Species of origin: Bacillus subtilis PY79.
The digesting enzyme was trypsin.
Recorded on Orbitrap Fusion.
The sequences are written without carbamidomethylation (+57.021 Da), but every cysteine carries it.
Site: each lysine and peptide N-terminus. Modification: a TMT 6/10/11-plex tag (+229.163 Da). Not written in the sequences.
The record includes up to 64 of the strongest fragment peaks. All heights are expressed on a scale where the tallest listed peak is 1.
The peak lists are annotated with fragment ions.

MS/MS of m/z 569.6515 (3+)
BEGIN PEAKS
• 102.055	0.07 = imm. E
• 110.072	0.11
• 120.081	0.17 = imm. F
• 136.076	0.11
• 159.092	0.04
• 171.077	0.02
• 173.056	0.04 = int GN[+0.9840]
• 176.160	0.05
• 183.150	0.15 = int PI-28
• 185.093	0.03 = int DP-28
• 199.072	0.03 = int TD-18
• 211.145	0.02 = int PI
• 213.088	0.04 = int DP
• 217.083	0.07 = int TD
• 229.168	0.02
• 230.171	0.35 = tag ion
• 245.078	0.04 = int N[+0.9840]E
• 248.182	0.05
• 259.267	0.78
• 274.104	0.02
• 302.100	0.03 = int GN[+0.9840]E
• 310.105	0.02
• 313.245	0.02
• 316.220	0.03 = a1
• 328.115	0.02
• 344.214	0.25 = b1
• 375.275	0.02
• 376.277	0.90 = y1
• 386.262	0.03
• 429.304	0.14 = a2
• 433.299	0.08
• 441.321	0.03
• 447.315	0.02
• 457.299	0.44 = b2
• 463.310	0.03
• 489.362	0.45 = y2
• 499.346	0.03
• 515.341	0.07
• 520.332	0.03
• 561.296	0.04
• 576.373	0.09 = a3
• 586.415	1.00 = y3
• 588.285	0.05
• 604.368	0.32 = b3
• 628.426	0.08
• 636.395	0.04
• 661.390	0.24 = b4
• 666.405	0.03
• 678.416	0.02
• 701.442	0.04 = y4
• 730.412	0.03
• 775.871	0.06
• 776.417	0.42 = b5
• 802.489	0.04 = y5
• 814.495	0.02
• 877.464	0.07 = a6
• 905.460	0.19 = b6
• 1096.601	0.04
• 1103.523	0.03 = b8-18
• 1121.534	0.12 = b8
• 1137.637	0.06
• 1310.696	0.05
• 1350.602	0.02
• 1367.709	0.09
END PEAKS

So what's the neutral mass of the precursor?
Neutral mass = 3 × (m/z − 1.00728) = 1705.933 Da.

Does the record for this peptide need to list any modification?
Yes. Mods: deamidation on N5.

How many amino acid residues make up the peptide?
The peptide is 11 residues long.

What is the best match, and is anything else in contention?
1. NLFGN[+0.9840]ETDPIK (0.99)

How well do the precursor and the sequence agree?
m/z (calc) = 569.6504; error = +2.0 ppm.

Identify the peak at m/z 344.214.
At m/z 344.214: b1, corresponding to the first residue (N), charge 1+.

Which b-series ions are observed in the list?
b1, b2, b3, b4, b5, b6 and b8.

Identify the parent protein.
UPF0111 protein YkaA (ykaA, O34454), residues 162 to 172.